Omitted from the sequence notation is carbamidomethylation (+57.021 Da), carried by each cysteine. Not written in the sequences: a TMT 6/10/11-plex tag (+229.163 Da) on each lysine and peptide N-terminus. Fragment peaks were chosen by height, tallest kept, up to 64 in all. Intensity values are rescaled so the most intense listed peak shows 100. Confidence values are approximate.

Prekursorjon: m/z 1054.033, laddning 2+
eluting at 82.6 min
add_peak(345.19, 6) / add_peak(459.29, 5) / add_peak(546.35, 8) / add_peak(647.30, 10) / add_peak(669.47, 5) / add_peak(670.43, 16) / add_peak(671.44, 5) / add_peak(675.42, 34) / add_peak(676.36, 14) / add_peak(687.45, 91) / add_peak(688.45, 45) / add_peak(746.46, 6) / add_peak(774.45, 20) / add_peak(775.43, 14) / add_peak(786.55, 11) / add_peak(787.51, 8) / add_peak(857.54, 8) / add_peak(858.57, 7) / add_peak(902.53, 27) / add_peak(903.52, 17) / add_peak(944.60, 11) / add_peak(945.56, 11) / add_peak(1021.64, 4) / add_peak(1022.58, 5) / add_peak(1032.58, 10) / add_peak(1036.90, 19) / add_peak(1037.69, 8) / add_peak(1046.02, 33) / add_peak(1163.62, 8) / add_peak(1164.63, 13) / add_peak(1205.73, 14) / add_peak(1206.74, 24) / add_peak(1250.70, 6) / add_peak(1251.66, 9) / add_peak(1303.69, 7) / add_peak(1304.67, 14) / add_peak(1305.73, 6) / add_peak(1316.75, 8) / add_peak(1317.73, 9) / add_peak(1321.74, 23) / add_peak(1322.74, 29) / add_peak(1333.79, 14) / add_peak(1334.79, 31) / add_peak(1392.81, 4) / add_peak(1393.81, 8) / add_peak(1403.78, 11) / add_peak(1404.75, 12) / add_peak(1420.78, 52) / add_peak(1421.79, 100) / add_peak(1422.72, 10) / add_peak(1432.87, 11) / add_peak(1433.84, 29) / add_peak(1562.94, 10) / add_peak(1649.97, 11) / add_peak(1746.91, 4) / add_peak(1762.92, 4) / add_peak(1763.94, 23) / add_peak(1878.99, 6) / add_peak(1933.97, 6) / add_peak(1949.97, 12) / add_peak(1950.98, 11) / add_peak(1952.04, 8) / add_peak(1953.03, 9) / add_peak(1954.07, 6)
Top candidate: DNSEVQFNSAVPTNLSR
Posterior probability: 0.99
Alternative assignments: none
PTMs: only the fixed ones; Theoretical neutral mass: 2106.0545 Da; Explained intensity: 55%; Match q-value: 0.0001; Species: Homo sapiens
Identified fragments: b(1) at 345.19 | b(2) at 459.29 | b(3) at 546.35 | y(6)-18 at 669.47 | y(6)-17 at 670.43 | y(6)-17 isotope at 671.44 | b(4) at 675.42 | b(4) isotope at 676.36 | y(6) at 687.45 | y(6) isotope at 688.45 | a(5) at 746.46 | b(5) at 774.45 | y(7) at 786.55 | y(8) at 857.54 | b(6) at 902.53 | b(6) isotope at 903.52 | y(9) at 944.60 | a(7) at 1021.64 | b(7)-17 at 1032.58 | prec-17(2+) at 1046.02 | b(8) at 1163.62 | y(11) at 1205.73 | b(9) at 1250.70 | b(10)-18 at 1303.69 | b(10)-17 at 1304.67 | b(10)-17 isotope at 1305.73 | y(12)-17 at 1316.75 | b(10) at 1321.74 | y(12) at 1333.79 | a(11) at 1392.81 | b(11)-17 at 1403.78 | b(11) at 1420.78 | y(13) at 1432.87 | y(16) at 1762.92

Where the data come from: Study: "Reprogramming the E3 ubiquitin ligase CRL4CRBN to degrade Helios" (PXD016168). This sample is of Homo sapiens origin. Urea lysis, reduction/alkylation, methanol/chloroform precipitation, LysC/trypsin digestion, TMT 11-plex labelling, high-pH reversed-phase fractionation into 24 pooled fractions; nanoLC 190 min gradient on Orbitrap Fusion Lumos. Conditions of this sample: run type: fraction series; strain: Jurkat; material: cells; health: T-cell acute lymphoblastic leukemia cell line; time: 4 hours; tmt channels: vehicle (DMSO) x3, ALV1 1 µM, ALV2 1 µM; fraction: 17. Protease for the digest: trypsin. Fragmentation by CID; spectra measured on Orbitrap Fusion Lumos. Low-resolution MS/MS; allow 0.5 m/z on fragment masses.